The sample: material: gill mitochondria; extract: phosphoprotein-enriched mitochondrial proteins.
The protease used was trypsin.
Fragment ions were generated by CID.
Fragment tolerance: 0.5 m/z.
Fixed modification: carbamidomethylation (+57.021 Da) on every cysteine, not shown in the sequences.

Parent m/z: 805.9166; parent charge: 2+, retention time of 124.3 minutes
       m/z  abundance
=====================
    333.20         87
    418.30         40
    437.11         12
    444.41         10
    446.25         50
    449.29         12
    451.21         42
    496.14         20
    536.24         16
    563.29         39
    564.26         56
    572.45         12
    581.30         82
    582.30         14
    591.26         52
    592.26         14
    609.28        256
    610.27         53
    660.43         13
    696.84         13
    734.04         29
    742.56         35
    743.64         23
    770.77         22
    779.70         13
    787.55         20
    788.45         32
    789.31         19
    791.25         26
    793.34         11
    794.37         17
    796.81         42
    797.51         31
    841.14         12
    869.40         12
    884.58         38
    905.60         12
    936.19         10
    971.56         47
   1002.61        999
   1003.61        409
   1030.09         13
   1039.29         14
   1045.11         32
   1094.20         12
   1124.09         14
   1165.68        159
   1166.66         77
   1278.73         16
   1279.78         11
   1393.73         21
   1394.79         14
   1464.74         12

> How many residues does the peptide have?
It contains 14 residues.

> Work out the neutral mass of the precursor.
1609.819 Da, found by subtracting 1.00728 from the m/z and multiplying the difference by 2.

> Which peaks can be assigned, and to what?
333.20 is b3 | 418.30 is a4 | 444.41 is y4 | 446.25 is b4 | 572.45 is y5 | 581.30 is a5 | 591.26 is b5-H2O | 592.26 is b5-H2O iso1 | 609.28 is b5 | 610.27 is b5 iso1 | 742.56 is y7 | 869.40 is b7 | 1002.61 is y9 | 1003.61 is y9 iso1 | 1165.68 is y10 | 1166.66 is y10 iso1 | 1464.74 is b13

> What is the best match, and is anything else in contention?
{"CGDLYPYGLQLLAK": "confident"}

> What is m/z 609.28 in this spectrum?
Peak m/z 609.28 -> b5: the first 5 residues (CGDLY), charge 1+.

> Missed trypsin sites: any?
None present.

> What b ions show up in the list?
b3, b4, b5, b7 and b13.

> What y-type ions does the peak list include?
y4, y5, y7, y9 and y10.